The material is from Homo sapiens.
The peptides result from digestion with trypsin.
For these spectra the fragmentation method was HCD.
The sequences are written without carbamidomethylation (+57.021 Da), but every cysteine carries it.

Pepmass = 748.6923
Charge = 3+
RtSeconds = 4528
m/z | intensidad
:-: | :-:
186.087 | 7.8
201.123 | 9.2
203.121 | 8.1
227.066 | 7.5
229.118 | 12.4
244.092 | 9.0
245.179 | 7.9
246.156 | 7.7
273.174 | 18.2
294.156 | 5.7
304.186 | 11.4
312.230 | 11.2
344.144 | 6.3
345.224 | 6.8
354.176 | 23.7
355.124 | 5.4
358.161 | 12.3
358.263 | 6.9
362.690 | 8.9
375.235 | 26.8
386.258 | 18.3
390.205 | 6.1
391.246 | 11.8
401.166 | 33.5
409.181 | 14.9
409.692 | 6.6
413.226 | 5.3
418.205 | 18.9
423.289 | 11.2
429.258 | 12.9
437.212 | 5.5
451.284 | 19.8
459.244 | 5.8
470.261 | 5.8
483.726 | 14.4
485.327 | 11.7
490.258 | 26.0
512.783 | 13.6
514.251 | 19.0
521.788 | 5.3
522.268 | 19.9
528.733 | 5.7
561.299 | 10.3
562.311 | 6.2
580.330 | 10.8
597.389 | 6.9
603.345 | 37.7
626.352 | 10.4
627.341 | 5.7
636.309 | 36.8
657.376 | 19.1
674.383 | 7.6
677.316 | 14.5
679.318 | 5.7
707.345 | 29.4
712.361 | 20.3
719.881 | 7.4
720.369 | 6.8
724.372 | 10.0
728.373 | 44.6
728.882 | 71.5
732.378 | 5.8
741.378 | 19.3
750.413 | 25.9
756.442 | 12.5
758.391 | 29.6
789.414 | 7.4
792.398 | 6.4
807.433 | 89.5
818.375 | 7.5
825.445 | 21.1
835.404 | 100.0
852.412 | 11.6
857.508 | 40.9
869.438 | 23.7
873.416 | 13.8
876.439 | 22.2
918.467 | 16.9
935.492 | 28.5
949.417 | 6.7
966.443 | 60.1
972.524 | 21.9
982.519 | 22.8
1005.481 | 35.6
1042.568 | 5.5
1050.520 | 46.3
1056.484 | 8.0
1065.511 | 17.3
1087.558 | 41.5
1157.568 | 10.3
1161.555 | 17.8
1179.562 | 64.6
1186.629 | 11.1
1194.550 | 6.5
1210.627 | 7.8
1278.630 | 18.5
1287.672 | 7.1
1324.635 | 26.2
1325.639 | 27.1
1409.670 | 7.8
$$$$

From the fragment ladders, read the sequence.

From precursor m/z 748.6923 and charge 3+, the neutral mass comes to 2243.055 Da.

The y ladder begins at 19.018 (water plus a proton) and is read from the C-terminus:
y(n) 375.235: +356.217 = a gap (residues unknown)
y(n) 490.258: +115.023 = D
y(n) 603.345: +113.087 = L/I
y(n) 750.413: +147.068 = F
y(n) 807.433: +57.020 = G
y(n) 935.492: +128.059 = Q
y(n) 1050.520: +115.028 = D
y(n) 1179.562: +129.042 = E
y(n) 1278.630: +99.068 = V
y(n) 1409.670: +131.040 = M
Taking the last y ion from MH+ leaves 834.39 = a gap (residues unknown)

b-ion series, N-terminus onward, starting at 1.007 (a proton):
b2 294.156: +293.149 = a gap (could be H + R, in either order)
b3 409.181: +115.025 = D
b4 522.268: +113.087 = L/I
b5 636.309: +114.041 = N
b6 707.345: +71.036 = A
b7 835.404: +128.059 = Q
b8 966.443: +131.039 = M
b9 1065.511: +99.068 = V
b10 1194.550: +129.039 = E

Reading, N- to C-terminus: <293.149>DLNAQMVEDQGFLD<356.217> (unresolved stretches are given as masses). Read L as L or I.

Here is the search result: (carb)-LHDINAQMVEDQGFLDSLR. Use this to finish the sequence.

293.149 = (carb)-LH (calculated 293.149)
356.217 = SLR (calculated 356.217)
Peptide mass: 2243.064 Da (calculated).

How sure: 0.99
Interpreted peaks:
ion	m/z
NA internal	186.087
SL internal	201.123
DI internal	229.118
DQ internal	244.092
b2	294.156
VED internal	344.144
b6(2+)	354.176
y3	375.235
b3	409.181
b7-NH3(2+)	409.692
b7(2+)	418.205
y8-H2O(2+)	459.244
b8(2+)	483.726
y4	490.258
b4	522.268
y5	603.345
b5	636.309
b6	707.345
y6	750.413
y7	807.433
b7-NH3	818.375
b7	835.404
y8	935.492
b8-NH3	949.417
b8	966.443
y9	1050.520
b9	1065.511
y10-H2O	1161.555
y10	1179.562
b10	1194.550
y11	1278.630
y12	1409.670